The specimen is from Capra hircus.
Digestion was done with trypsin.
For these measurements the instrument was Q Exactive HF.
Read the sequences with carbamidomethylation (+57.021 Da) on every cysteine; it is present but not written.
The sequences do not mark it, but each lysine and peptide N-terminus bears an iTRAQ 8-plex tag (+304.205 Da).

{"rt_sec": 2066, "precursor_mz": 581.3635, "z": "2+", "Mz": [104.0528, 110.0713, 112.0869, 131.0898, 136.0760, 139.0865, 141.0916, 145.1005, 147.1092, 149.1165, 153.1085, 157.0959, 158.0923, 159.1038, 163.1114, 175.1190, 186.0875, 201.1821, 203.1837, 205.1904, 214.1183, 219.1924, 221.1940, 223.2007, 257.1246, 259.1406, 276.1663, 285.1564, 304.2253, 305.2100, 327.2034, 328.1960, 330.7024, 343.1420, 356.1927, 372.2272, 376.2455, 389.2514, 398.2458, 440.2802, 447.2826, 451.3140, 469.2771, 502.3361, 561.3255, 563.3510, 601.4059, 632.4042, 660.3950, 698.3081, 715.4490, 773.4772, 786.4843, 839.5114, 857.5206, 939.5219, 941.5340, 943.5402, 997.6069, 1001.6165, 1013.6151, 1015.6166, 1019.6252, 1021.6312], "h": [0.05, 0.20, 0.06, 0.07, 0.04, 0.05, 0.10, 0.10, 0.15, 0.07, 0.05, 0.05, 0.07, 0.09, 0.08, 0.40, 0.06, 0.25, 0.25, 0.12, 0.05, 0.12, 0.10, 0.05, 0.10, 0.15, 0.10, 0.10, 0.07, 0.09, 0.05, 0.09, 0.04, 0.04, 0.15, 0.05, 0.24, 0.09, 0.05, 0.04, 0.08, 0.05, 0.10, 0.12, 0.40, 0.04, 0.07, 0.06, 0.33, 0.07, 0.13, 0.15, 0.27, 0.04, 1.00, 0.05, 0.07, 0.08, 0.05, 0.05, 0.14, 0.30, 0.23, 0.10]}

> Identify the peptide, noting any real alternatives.
AANVLITR [99%]

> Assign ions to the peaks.
y1 (175.1190) | y2 (276.1663) | y3 (389.2514) | y4 (502.3361) | y5 (601.4059) | y6 (715.4490) | y7 (786.4843) | b1 (376.2455) | b2 (447.2826) | b3 (561.3255) | b4 (660.3950) | b5 (773.4772) | y1-NH3 (158.0923) | y2-NH3 (259.1406) | y3-NH3 (372.2272) | a4 (632.4042) | int(ANV) (285.1564) | int(NVL) (327.2034) | imm(R-NH3) (112.0869) | whole tag (305.2100)

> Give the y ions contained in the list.
y1, y2, y3, y4, y5, y6 and y7.

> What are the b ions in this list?
b1, b2, b3, b4 and b5.